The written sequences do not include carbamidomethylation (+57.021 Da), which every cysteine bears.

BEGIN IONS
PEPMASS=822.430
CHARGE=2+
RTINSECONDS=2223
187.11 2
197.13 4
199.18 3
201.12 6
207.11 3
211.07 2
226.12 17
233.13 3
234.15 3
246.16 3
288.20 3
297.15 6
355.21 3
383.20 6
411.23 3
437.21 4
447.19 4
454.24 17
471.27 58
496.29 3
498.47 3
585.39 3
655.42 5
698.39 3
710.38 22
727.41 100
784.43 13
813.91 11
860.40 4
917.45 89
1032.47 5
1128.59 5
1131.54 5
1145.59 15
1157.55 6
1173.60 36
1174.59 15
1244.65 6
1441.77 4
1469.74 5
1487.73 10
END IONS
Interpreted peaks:
y2 +AR 246.16
y4 +PQ 471.27
y8 917.45
y9 +D 1032.47
y10 +V 1131.54
y14 1487.73
b7 727.41
b8 +G 784.43
b11 +PYE 1173.60
b14 +PQA 1469.74
y4-NH3 454.24
b4-NH3 383.20
b5-NH3 496.29
b7-NH3 710.38
b7-H2O^2 355.21
a11 1145.59
p-NH3^2 813.91
int(VS) 187.11
int(SI) 201.12
int(PQ) 226.12
int(PQA) 297.15
int(GPYE) 447.19
Hits:
1. RGVSIVDGPYEPQAR | 99%
Explained intensity: 84%
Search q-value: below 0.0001
Observed mass: 1642.845 Da

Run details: The sample was prepared from Leishmania mexicana MHOM/GT/2001/U1103. Conditions of this sample: strain: MHOM/GT/2001/U1103 Cas9 T7; material: flagellar skeletons (axonemes) of promastigotes; genotype: parental (Cas9 T7); extract: detergent- and salt-insoluble flagellar skeleton fraction. The digestion used trypsin. MS instrument: Q Exactive | fragmentation: HCD.